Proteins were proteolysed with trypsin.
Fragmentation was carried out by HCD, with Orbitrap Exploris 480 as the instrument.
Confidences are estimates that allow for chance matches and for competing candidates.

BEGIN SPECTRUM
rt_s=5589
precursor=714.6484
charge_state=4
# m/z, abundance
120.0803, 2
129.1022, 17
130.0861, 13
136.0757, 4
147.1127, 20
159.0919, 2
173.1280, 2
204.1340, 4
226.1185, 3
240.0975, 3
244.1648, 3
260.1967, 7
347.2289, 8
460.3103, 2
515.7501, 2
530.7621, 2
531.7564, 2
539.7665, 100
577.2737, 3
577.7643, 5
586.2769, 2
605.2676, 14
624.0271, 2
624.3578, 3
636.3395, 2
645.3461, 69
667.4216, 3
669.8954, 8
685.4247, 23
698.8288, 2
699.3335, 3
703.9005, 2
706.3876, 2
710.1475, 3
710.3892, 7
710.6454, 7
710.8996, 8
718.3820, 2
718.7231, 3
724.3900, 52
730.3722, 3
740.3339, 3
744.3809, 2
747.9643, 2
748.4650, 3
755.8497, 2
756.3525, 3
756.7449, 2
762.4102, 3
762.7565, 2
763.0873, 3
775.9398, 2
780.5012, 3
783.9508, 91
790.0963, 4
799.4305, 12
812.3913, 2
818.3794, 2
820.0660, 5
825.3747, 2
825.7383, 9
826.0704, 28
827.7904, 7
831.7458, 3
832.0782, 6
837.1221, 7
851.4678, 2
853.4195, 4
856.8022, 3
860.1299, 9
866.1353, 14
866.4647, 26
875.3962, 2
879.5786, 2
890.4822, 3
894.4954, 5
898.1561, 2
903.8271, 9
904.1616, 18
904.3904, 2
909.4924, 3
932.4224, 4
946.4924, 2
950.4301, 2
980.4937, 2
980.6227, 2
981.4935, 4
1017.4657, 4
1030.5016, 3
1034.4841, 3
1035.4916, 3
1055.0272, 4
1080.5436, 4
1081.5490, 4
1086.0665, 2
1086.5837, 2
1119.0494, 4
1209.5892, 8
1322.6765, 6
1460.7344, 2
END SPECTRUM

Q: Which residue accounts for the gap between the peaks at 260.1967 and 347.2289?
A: Measured gap 87.0322 versus residue mass 87.0320: a match to serine (S).

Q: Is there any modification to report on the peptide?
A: No, none to report.

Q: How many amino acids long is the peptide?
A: Length: 26 residues.

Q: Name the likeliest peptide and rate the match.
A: LGGRLIGIVTSRDIDFREGDPQLSLK
Estimated probability: 99%
Close rivals: n/a

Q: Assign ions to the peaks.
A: 120.0803: imm(F), 129.1022: y1-H2O, 130.0861: y1-NH3, 147.1127: y1, 226.1185: int PQ, 260.1967: y2, 347.2289: y3, 460.3103: y4, 624.0271: b17+++, 624.3578: b17+++ isotope, 636.3395: y11-H2O++, 645.3461: y11++, 667.4216: b7, 669.8954: b13++, 685.4247: y6, 710.1475: p-H2O++++, 710.3892: p-NH3++++, 710.6454: p-NH3++++ isotope, 710.8996: p-NH3++++ 2nd isotope, 724.3900: b20+++, 756.7449: b21+++, 780.5012: b8, 783.9508: b15++, 799.4305: b22+++, 837.1221: b23+++, 866.1353: b24+++, 866.4647: b24+++ isotope, 879.5786: b9, 903.8271: b25+++, 904.1616: b25+++ isotope, 980.4937: y17-NH3++, 980.6227: b10